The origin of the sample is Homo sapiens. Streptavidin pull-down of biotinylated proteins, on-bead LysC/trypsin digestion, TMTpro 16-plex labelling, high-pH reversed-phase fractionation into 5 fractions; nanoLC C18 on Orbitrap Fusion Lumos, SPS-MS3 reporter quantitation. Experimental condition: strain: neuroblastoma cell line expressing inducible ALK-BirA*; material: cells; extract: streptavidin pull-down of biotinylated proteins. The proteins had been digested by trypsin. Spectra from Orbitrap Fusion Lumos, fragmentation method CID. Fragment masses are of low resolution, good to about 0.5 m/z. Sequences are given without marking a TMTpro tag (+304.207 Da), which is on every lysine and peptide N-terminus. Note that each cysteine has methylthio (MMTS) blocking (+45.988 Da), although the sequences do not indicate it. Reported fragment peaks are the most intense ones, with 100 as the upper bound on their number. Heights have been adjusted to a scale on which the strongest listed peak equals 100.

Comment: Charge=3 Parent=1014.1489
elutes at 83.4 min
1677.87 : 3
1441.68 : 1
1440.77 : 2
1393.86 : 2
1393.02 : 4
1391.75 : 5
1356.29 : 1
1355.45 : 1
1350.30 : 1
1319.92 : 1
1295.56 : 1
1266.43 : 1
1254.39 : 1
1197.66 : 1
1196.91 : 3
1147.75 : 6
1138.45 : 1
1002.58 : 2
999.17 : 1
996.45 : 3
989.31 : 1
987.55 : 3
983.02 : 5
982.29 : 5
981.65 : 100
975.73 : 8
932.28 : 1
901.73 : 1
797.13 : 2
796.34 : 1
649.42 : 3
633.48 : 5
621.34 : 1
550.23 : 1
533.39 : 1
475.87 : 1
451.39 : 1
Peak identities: y1 = 451.39, b3 = 649.42, b12 = 1677.87, y8-H3PO4 2+ = 633.48, y17-H3PO4 2+ = 1147.75, prec-H3PO4 3+ = 981.65
Candidates:
1. MNVPETMNEVLDMS[Phospho]DDEVRK, 0.95
Modified residues: phosphorylation on S14; Chemical formula: C111[13C]14H209N28[15N]4O46PS3; Precursor error: -0.0 ppm; Share of listed intensity explained: 65%; Bonds covered: 3 of 19; Source protein: Ankyrin-3 (ANK3, Q12955); Location: 834-853; Taxon: Homo sapiens; Observed mass: 3039.425 Da; Order not shown by the fragments: M1-V3, P4-D12, M13-R19